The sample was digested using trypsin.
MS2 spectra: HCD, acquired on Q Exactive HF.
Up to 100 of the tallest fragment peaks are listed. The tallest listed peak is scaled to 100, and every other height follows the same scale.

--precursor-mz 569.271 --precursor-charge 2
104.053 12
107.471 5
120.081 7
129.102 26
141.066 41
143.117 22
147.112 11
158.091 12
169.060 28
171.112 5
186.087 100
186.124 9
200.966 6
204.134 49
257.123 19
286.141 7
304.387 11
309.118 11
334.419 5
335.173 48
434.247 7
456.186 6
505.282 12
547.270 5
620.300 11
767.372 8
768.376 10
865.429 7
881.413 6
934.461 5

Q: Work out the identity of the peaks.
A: 147.11: y1+ +K, 204.13: y2+ +G, 335.17: y3+ +M, 434.25: y4+ +V, 505.28: y5+ +A, 620.30: y6+ +D, 767.37: y7+ +F, 881.41: y8+ +N, 186.09: b2+ +AN, 257.12: b3+ +A, 129.10: y1-H2O+, 186.12: y2-H2O+, 169.06: b2-NH3+, 158.09: a2+, 143.12: int AV-CO, 171.11: int AV, 286.14: int DAV, 104.05: immonium M, 120.08: immonium F

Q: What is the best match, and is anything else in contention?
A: ANANFDAVMGK (0.99)